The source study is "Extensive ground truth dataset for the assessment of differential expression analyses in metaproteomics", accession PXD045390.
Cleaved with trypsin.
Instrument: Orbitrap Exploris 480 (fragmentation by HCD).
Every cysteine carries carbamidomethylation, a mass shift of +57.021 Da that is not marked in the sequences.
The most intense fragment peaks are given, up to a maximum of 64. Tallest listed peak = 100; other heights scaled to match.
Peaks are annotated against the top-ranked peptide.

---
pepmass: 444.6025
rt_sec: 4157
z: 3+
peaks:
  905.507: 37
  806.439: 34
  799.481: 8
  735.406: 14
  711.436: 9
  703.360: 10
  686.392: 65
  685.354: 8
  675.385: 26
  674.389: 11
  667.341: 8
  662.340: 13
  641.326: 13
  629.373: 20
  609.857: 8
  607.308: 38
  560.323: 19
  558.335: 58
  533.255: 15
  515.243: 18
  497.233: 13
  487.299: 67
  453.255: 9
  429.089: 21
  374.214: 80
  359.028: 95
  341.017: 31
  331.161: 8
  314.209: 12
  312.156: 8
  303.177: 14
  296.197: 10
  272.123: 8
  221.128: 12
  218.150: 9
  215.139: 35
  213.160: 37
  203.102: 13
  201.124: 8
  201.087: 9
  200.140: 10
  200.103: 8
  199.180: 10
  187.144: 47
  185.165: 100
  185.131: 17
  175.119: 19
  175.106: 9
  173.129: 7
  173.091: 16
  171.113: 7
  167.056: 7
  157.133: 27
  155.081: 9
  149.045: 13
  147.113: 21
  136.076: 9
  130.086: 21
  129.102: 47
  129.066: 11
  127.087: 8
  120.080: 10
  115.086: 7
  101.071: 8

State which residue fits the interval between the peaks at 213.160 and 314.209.
The interval measures 101.049 and matches threonine (T), residue mass 101.048.

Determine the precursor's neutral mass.
1330.786 Da; that is (m/z − 1.00728) times 3.

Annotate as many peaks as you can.
imm. F at 120.080 | y1-H2O+ at 129.102 | y1-NH3+ at 130.086 | y1+ at 147.113 | y3-H2O++ at 173.091 | a2+ at 185.165 | b2+ at 213.160 | b3-H2O+ at 296.197 | b3+ at 314.209 | y8++ at 453.255 | y10++ at 560.323 | y5+ at 607.308 | y11++ at 609.857 | y6+ at 735.406 | y7+ at 806.439 | y8+ at 905.507

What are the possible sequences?
IVTLVAKPFSEK
Confidence: very high, 99%
Probable co-eluting peptide: TTSTAALGAALAQR (3+, m/z 444.58): y1+ at 175.119 | b2+ at 203.102 | y2+ at 303.177 | y3+ at 374.214 | y4+ at 487.299 | b6+ at 533.255 | y5+ at 558.335 | y6+ at 629.373 | y7+ at 686.392 | b8+ at 703.360 | y8+ at 799.481